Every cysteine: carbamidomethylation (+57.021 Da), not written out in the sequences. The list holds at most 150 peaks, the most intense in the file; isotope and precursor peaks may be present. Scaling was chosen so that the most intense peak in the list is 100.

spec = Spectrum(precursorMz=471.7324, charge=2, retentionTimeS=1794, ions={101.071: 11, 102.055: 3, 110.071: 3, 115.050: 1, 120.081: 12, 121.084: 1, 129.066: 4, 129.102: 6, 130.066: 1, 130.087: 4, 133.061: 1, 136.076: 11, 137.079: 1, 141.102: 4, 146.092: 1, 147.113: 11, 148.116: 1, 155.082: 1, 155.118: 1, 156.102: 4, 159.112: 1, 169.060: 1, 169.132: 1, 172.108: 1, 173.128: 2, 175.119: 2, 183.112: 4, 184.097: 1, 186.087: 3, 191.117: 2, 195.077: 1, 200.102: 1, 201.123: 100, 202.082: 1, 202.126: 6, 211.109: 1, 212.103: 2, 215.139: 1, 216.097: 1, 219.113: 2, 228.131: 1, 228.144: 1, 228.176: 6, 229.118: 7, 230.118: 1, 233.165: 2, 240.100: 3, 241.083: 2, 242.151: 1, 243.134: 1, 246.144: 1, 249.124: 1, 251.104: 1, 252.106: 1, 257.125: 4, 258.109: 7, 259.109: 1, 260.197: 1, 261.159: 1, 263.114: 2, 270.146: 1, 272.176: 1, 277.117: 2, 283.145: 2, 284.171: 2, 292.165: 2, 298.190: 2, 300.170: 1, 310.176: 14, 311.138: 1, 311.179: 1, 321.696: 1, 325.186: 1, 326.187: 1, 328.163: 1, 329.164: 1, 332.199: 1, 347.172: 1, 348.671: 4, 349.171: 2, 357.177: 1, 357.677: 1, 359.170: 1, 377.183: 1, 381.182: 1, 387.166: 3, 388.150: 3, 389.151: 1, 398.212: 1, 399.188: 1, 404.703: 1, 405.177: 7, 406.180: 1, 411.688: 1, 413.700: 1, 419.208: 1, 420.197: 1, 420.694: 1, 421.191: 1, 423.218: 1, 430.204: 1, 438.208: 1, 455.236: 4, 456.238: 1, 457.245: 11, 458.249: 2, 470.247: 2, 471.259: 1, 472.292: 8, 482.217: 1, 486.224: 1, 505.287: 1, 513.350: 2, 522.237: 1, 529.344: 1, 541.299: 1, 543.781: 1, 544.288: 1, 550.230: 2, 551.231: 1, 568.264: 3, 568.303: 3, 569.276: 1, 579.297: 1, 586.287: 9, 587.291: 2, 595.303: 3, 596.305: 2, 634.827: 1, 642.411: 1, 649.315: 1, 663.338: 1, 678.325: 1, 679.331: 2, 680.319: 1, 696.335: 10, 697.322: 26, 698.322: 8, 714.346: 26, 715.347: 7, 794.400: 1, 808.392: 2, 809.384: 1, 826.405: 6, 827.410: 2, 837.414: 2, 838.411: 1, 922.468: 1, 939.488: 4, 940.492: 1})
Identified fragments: 147.113 is y1 +K, 310.176 is y2 +Y, 457.245 is y3 +F, 586.287 is y4 +E, 714.346 is y5 +Q, 229.118 is b2 +DI, 357.177 is b3 +Q, 486.224 is b4 +E, 129.102 is y1-H2O, 130.087 is y1-NH3, 292.165 is y2-H2O, 696.335 is y5-H2O, 697.322 is y5-NH3, 348.671 is y5-H2O²⁺, 211.109 is b2-H2O, 201.123 is a2, 240.100 is int. QE-H2O, 242.151 is int. IQ, 249.124 is int. EF-CO, 258.109 is int. QE, 259.109 is int. EF-H2O, 277.117 is int. EF, 283.145 is int. FY-CO, 311.138 is int. FY, 387.166 is int. QEF-H2O, 405.177 is int. QEF, 101.071 is imm. Q, 102.055 is imm. E, 120.081 is imm. F, 136.076 is imm. Y, 121.084 is imm. F+i, 137.079 is imm. Y+i, 148.116 is y1+i, 202.126 is a2+i, 311.179 is y2+i, 349.171 is y5-H2O²⁺+i, 406.180 is int. QEF+i, 458.249 is y3+i, 587.291 is y4+i, 698.322 is y5-NH3+i, 715.347 is y5+i
Sequences that fit:
1. DIQEFYK (99%)
Formula: C44H63N9O14
Calculated monoisotopic mass: 941.4494 Da
Intensity explained: 66%
Bond coverage: 5 of 6
Order not shown by the fragments: D1-I2

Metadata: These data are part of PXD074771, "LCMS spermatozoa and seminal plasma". This one is from Equus caballus. Proteins were proteolysed with trypsin. Spectra from Q Exactive HF, fragmentation method HCD.